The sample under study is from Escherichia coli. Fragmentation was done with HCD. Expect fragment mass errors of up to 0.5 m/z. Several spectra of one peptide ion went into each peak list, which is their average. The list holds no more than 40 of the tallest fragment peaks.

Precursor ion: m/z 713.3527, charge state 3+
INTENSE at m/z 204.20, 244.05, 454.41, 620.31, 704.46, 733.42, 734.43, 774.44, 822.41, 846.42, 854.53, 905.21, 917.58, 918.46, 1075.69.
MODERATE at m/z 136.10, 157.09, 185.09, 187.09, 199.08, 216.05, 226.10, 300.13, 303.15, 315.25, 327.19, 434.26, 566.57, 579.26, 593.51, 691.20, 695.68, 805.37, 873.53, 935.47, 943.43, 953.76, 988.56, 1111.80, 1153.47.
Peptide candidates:
  NETYAENLQSAAIIGEMVGK 99%
Mods: none; Molecular formula: C91H148N24O33S; Calculated monoisotopic mass: 2137.0361 Da; Share of listed intensity explained: 65%; From protein: Fe(3+) dicitrate-binding periplasmic protein FecB (fecB, P15028); Location: 130-149; Species: Escherichia coli
Labelled peaks:
imm. Y 136.10
y2-NH3+ 187.09
y2+ 204.20
a2+ 216.05
b2-H2O+ 226.10
b2+ 244.05
y3+ 303.15
b3-H2O+ 327.19
y4+ 434.26
b5+ 579.26
y12-H2O++ 593.51
y6+ 620.31
b6-NH3+ 691.20
y7+ 733.42
y7+ M+1 734.43
b7-NH3+ 805.37
b7+ 822.41
y8+ 846.42
y9+ 917.58
b8+ 935.47
y10+ 988.56
y11+ 1075.69